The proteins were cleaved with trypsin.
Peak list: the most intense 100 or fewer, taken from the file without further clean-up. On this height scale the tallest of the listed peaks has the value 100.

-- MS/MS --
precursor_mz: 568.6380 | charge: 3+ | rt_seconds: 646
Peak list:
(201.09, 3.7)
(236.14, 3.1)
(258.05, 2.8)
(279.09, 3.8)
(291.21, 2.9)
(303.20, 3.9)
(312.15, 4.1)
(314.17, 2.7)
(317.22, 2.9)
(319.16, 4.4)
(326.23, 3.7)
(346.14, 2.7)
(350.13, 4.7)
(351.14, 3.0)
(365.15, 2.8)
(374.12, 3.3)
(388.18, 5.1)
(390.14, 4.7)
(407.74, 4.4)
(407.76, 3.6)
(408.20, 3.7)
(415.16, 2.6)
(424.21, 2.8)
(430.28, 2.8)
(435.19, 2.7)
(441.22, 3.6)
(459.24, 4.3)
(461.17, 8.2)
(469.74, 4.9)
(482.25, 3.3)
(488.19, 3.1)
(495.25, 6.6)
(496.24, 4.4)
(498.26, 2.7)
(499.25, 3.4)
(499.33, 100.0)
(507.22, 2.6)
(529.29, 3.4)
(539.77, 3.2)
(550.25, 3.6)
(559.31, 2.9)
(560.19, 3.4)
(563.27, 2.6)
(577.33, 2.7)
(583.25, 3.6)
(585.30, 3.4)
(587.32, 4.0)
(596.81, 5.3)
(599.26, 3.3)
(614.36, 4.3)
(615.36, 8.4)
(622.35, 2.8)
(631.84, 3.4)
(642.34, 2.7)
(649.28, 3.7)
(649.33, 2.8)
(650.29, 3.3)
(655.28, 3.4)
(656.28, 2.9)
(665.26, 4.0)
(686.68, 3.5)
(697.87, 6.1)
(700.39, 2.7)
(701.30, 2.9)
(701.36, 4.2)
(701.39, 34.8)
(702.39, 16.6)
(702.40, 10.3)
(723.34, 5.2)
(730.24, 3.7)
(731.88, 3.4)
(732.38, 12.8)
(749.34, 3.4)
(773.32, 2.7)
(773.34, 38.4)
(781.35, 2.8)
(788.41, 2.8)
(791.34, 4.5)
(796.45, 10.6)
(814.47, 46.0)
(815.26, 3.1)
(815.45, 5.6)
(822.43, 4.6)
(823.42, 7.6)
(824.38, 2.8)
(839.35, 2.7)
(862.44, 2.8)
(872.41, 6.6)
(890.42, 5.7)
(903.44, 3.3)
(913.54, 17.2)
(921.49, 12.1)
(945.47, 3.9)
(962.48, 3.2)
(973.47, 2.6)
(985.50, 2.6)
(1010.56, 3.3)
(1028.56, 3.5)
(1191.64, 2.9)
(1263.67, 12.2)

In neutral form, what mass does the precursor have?
1702.892 Da [(m/z − 1.00728) × 3].

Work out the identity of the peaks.
499.33 is y4; 614.36 is y5; 701.39 is y6; 814.47 is y7; 407.74 is y7^2; 913.54 is y8; 1028.56 is y9; 1191.64 is y10; 631.84 is y11^2; 731.88 is y13^2; 788.41 is y14^2; 791.34 is b7; 890.42 is b8; 796.45 is y7-H2O; 1010.56 is y9-H2O; 587.32 is y10-H2O^2; 424.21 is b4-H2O; 495.25 is b5-H2O; 496.24 is b5-NH3; 773.34 is b7-H2O; 872.41 is b8-H2O; 985.50 is b9-H2O; 201.09 is internal AE; 312.15 is internal DPV; 314.17 is internal IAE; 350.13 is internal AYD; 702.40 is y6 iso1

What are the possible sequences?
QIAEAYDVLSDPVKR [firm]